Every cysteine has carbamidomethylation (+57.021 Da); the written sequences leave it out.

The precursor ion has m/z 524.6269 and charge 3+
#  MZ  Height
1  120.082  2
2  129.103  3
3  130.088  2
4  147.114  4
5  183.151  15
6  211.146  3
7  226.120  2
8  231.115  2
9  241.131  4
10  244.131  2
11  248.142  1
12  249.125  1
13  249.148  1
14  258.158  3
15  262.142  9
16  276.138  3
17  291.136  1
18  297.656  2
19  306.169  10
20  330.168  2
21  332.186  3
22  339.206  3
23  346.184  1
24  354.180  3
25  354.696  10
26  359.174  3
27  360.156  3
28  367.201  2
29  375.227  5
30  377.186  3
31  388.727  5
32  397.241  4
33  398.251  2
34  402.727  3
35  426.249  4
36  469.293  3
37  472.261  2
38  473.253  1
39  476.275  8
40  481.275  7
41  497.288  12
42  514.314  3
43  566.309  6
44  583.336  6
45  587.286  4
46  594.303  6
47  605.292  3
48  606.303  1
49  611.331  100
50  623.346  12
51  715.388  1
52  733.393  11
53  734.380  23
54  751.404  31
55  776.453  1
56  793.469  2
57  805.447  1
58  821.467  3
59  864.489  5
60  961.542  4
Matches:
- TRPAANPIQFTLN(deam)K (99%)
Modified residues: deamidation on N13
Molecular formula: C70H114N20O21
Calculated monoisotopic mass: 1570.8467 Da
Precursor mass error: +7.7 ppm
Backbone bonds with an ion: 11 of 13
Source protein: Ribonucleoside-diphosphate reductase large subunit (RRM1, P23921)
Organism: Homo sapiens
Measured neutral mass: 1570.859 Da
Residues the ladder does not order: T1-R2, P3-A4
Annotation: {"120.082": "F immonium", "129.103": "y1-H2O", "130.088": "y1-NH3", "147.114": "y1", "183.151": "internal PI-CO", "211.146": "internal PI", "231.115": "internal FT-H2O", "241.131": "b2-NH3", "244.131": "y2-H2O", "248.142": "internal QF-CO", "249.125": "internal FT", "249.148": "b5 2+", "258.158": "b2", "262.142": "y2", "276.138": "internal QF", "297.656": "b6-NH3 2+", "306.169": "b6 2+", "330.168": "internal TLN(deam)", "339.206": "internal PIQ", "346.184": "b7-NH3 2+", "354.180": "internal PAAN", "354.696": "b7 2+", "359.174": "internal QFT-H2O", "367.201": "y6-H2O 2+", "375.227": "y3", "377.186": "internal QFT", "402.727": "b8-NH3 2+", "426.249": "b4", "469.293": "a5", "476.275": "y4", "481.275": "y8 2+", "497.288": "b5", "583.336": "a6", "594.303": "b6-NH3", "611.331": "b6", "623.346": "y5", "733.393": "y6-H2O", "734.380": "y6-NH3", "751.404": "y6", "793.469": "a8", "821.467": "b8", "864.489": "y7", "961.542": "y8"}

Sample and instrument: Source organism: Homo sapiens. The proteins underwent trypsin digestion. Fragmentation mode: HCD.